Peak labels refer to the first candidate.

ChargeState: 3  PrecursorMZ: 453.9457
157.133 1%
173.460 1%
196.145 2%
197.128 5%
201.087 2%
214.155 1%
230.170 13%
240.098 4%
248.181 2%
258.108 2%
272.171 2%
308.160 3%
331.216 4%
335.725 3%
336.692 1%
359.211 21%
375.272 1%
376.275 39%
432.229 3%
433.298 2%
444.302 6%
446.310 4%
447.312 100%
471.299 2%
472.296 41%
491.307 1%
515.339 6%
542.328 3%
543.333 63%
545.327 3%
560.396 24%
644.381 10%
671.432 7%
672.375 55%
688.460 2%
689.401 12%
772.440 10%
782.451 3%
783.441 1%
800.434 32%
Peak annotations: 376.28 [y1] | 447.31 [y2] | 560.40 [y3] | 688.46 [y4] | 359.21 [b1] | 472.30 [b2] | 543.33 [b3] | 672.38 [b4] | 800.43 [b5] | 671.43 [y4-17] | 331.22 [a1] | 444.30 [a2] | 515.34 [a3] | 644.38 [a4] | 772.44 [a5] | 201.09 [int AE] | 240.10 [int EQ-18] | 258.11 [int EQ] | 230.17 [tag ion]
Putative IDs:
- (tmt)-ELAEQIAK(tmt) (99%)
Modified residues: a TMT 6/10/11-plex tag on the N-terminus and a TMT 6/10/11-plex tag on K8
Formula: C55[13C]8H108N12[15N]2O18
Share of listed intensity explained: 89%
Stretches of unproven order: none

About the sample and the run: Taxonomy: Arabidopsis thaliana. Sample conditions: material: seedling. Proteins were subjected to digestion with trypsin. Data were collected with HCD fragmentation on Q Exactive.